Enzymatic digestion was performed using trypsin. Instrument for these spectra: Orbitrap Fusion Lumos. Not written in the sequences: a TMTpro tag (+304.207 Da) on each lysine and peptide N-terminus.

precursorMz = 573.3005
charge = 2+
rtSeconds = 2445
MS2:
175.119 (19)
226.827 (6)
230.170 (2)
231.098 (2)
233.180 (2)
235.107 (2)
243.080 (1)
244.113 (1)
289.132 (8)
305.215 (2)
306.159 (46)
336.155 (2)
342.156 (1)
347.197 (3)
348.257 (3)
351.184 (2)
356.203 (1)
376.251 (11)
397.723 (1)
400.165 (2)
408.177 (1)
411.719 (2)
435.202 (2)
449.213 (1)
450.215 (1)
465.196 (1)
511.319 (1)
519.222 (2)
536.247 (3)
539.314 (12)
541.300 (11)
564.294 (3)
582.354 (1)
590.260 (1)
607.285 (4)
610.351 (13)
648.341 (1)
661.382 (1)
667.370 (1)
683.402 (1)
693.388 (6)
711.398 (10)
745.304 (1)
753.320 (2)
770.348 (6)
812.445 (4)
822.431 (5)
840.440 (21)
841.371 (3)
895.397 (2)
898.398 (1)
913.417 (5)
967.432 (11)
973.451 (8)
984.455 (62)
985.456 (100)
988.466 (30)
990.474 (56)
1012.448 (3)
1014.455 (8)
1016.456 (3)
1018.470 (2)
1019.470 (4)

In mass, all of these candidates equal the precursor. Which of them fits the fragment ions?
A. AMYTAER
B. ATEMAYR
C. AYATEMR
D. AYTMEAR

The answer is C, AYATEMR.

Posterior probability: 99%
Peak identities: 175.119 = y1; 289.132 = y2-NH3; 305.215 = tag ion; 306.159 = y2; 336.155 = internal YAT; 348.257 = a1; 376.251 = b1; 435.202 = y3; 465.196 = internal YATE; 511.319 = a2; 519.222 = y4-NH3; 536.247 = y4; 539.314 = b2; 564.294 = prec-H2O 2+; 582.354 = a3; 590.260 = y5-NH3; 607.285 = y5; 610.351 = b3; 683.402 = a4; 693.388 = b4-H2O; 711.398 = b4; 753.320 = y6-NH3; 770.348 = y6; 812.445 = a5; 822.431 = b5-H2O; 840.440 = b5